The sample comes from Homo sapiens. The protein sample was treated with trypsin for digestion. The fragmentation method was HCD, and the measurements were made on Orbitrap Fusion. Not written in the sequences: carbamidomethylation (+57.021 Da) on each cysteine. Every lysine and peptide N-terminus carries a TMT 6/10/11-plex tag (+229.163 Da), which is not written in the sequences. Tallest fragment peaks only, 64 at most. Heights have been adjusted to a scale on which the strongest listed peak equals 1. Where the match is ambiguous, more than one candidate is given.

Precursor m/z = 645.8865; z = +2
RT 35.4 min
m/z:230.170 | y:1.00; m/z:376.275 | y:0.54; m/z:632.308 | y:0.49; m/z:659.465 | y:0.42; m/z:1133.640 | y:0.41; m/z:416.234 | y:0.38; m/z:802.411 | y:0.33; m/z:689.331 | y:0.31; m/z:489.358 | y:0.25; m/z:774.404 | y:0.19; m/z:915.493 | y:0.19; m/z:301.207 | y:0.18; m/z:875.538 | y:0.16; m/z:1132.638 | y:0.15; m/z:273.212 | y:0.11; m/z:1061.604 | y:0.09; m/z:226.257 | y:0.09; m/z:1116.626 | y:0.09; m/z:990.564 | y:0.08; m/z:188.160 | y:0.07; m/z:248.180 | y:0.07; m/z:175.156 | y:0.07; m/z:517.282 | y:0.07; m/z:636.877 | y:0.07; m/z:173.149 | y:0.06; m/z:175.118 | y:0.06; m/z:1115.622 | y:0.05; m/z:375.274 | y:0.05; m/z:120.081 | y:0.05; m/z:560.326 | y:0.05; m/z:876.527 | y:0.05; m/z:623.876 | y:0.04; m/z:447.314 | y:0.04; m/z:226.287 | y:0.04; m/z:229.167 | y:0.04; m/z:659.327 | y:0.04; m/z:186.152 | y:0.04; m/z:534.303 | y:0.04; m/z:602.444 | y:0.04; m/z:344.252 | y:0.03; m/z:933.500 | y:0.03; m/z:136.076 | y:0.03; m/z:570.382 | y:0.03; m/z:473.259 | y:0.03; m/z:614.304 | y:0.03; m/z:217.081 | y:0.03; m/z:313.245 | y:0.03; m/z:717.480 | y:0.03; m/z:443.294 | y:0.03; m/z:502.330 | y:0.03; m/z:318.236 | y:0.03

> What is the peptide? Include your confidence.
ADTN[+0.9840]GIIK [0.99]

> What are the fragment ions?
230.17 = whole tag, 376.28 = y1, 632.31 = b4, 659.47 = y4, 416.23 = b2, 802.41 = b6, 689.33 = b5, 489.36 = y2, 915.49 = b7, 301.21 = b1, 875.54 = y6, 273.21 = a1, 990.56 = y7, 517.28 = b3, 636.88 = p-H2O++, 602.44 = y3, 614.30 = b4-H2O, 217.08 = internal DT